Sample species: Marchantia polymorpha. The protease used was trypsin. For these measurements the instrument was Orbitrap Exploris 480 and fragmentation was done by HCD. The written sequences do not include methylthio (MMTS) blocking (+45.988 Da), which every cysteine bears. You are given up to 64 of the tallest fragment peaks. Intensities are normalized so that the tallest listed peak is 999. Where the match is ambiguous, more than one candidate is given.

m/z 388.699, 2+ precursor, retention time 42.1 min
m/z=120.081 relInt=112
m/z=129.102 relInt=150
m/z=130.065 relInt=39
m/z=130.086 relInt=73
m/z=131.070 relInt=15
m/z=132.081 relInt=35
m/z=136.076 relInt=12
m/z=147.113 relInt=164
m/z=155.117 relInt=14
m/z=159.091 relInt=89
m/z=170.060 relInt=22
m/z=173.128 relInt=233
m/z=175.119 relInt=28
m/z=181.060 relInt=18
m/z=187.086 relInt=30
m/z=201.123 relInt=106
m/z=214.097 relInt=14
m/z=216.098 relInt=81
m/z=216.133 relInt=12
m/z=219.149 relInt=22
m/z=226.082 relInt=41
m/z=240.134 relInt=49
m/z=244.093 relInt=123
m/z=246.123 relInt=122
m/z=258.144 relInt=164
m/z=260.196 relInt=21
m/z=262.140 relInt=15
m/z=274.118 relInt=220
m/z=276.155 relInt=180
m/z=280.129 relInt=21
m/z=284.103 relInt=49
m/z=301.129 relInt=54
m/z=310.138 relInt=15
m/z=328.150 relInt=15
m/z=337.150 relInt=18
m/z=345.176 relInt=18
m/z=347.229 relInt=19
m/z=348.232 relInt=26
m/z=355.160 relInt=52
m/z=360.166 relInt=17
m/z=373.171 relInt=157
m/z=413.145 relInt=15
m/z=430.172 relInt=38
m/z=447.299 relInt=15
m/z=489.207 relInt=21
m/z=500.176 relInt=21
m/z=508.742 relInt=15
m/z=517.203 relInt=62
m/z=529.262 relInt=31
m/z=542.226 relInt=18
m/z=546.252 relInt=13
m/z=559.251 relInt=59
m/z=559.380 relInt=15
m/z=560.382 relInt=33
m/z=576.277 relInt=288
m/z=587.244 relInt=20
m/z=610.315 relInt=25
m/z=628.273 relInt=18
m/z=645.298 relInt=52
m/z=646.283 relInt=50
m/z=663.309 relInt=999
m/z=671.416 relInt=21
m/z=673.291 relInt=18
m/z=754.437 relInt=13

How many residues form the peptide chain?
Number of residues: 7.

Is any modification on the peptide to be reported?
The answer is no.

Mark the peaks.
y1 at 147.113 | y2 at 262.140 | y5 at 576.277 | y6 at 663.309 | b2 at 201.123 | b3 at 258.144 | y1-H2O at 129.102 | y1-NH3 at 130.086 | y5-NH3 at 559.251 | y5-NH3^2+ at 280.129 | y6-H2O at 645.298 | y6-NH3 at 646.283 | b3-H2O at 240.134 | a2 at 173.128 | internal GWAD at 430.172 | imm W at 159.091

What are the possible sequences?
* LSGWADK	fairly high, 85%
* ISGWADK	very low, 10%
These differ only by I and L, which have the same mass.